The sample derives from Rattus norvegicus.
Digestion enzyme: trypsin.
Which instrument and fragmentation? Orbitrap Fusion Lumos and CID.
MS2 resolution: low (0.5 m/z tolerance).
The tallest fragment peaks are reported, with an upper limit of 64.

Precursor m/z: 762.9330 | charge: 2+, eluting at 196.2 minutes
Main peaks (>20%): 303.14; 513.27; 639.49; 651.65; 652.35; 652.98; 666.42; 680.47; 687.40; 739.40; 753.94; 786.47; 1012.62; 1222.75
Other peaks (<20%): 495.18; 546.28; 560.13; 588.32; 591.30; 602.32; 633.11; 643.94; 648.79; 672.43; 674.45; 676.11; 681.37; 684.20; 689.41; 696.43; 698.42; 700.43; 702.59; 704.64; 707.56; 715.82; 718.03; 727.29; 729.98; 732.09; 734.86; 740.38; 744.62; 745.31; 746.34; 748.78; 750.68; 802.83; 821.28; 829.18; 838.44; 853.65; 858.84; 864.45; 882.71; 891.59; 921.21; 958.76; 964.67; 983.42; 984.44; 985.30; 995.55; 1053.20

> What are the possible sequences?
1. [TMT6plex]-GTSIVVPEPLHF - confident

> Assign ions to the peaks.
* 303.14 = y2
* 495.18 = y4-18
* 513.27 = y4
* 588.32 = b4
* 680.47 = b11^2+
* 687.40 = b5
* 739.40 = y6
* 740.38 = y6 M+1
* 753.94 = parent-18^2+
* 786.47 = b6
* 838.44 = y7
* 1012.62 = b8
* 1222.75 = b10

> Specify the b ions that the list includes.
b4, b5, b6, b8, b10 and b11.

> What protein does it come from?
Ufm1-specific protease 2 (Ufsp2, Q5XIB4), residues 182 to 193.

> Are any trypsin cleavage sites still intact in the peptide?
No.